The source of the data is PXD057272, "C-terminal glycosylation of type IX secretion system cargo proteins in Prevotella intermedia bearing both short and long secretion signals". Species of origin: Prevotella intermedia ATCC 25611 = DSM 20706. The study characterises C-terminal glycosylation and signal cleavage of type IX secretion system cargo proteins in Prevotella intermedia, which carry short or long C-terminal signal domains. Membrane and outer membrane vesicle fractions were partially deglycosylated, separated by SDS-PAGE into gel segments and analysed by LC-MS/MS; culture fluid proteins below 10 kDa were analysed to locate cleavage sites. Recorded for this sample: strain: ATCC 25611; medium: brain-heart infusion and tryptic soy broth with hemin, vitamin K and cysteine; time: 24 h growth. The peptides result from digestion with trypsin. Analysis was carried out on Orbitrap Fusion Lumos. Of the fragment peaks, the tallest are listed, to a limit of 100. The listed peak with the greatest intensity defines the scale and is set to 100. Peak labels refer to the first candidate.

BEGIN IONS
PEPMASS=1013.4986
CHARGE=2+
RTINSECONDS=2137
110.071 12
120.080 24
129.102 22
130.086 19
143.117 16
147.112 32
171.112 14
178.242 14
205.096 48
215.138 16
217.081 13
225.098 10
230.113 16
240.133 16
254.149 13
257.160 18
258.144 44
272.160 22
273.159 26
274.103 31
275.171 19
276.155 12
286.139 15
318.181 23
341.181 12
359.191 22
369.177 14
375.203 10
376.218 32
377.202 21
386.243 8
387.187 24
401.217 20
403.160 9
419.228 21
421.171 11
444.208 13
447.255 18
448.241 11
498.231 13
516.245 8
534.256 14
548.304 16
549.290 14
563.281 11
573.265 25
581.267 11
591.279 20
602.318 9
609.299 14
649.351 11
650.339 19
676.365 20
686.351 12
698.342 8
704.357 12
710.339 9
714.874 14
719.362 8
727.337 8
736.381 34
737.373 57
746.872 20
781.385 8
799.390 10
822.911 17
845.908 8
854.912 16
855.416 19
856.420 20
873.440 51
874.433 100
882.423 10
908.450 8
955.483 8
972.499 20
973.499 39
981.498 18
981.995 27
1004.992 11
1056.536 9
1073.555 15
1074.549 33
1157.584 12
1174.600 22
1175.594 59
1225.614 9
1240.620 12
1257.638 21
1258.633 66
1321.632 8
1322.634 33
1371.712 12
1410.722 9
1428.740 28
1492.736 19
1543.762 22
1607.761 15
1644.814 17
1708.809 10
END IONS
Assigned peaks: H immonium (110.071); F immonium (120.080); y1-H2O+ (129.102); y1-NH3+ (130.086); internal GI-CO (143.117); y1+ (147.112); internal GI (171.112); b2+ (205.096); internal IT (215.138); internal TD (217.081); internal HS (225.098); internal GIT-H2O (254.149); y2-H2O+ (258.144); internal GIT (272.160); internal TDG (274.103); y2+ (276.155); internal DGL (286.139); b3+ (318.181); y3-H2O+ (359.191); y3+ (377.202); internal GITD (387.187); b4-H2O+ (401.217); b4+ (419.228); y4+ (448.241); b5-H2O+ (516.245); b5+ (534.256); y5+ (549.290); a6+ (563.281); b6-H2O+ (573.265); b6+ (591.279); y6+ (650.339); a7+ (676.365); b7-H2O+ (686.351); b7+ (704.357); y14-CH4SO++ (714.874); y7-H2O+ (719.362); y7+ (737.373); y14++ (746.872); y16-CH4SO++ (822.911); y16-H2O++ (845.908); y16++ (854.912); y16++ 13C (855.416); y8-H2O+ (856.420); y8+ (874.433); y9-H2O+ (955.483); y9+ (973.499); precursor-CH4SO++ (981.498); precursor-CH4SO++ 13C (981.995); precursor-NH3++ (1004.992); y10-H2O+ (1056.536); y10+ (1074.549); y11-H2O+ (1157.584); y11+ (1175.594); y12-CH4SO+ (1258.633); y12+ (1322.634); y13-CH4SO+ (1371.712); y14-CH4SO+ (1428.740); y14+ (1492.736); y15-CH4SO+ (1543.762); y15+ (1607.761); y16-CH4SO+ (1644.814); y16+ (1708.809)
Assignment: FGITDGLM(ox)TTVHSTTATQ(deam)K, probability 0.65
Neutral mass: 2024.983 Da